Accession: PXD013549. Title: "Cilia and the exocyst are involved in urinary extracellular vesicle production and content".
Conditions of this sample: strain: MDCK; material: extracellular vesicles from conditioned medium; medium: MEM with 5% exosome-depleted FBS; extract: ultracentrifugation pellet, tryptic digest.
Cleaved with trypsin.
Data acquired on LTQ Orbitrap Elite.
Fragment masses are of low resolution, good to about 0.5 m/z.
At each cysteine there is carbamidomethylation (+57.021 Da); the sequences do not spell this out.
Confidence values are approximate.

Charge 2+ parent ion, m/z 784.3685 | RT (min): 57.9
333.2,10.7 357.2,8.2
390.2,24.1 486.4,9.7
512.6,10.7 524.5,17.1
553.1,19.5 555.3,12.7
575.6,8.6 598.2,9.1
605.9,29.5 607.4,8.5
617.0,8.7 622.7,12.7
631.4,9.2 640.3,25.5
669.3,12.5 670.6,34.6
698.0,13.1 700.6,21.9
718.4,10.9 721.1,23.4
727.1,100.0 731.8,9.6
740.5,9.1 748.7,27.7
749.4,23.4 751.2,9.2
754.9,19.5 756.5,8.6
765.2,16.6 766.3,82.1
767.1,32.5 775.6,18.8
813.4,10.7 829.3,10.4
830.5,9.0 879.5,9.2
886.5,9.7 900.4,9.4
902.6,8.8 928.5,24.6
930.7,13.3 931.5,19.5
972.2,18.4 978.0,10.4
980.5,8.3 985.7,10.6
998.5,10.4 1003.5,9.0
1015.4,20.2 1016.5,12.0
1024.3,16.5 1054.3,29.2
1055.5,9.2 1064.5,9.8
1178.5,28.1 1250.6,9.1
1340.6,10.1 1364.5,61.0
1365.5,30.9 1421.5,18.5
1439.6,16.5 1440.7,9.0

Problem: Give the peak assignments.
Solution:
333.2: y3
390.2: y4
553.1: y5
640.3: y6
1024.3: y9
605.9: y11++
670.6: y12++
727.1: y13++
829.3: b7
928.5: b8
1015.4: b9
1178.5: b10
1364.5: b12
1421.5: b13
775.6: precursor-H2O++
1016.5: b9 iso1
1365.5: b12 iso1

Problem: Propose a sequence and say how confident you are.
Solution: DLEGEREVSYGEGK (almost certain, 99%)

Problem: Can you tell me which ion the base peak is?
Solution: For m/z 727.1, the assignment is y13++: the last 13 residues (LEGEREVSYGEGK), charge 2+.

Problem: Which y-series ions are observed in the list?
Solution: y3, y4, y5, y6, y9, y11, y12 and y13.

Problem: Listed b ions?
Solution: b7, b8, b9, b10, b12 and b13.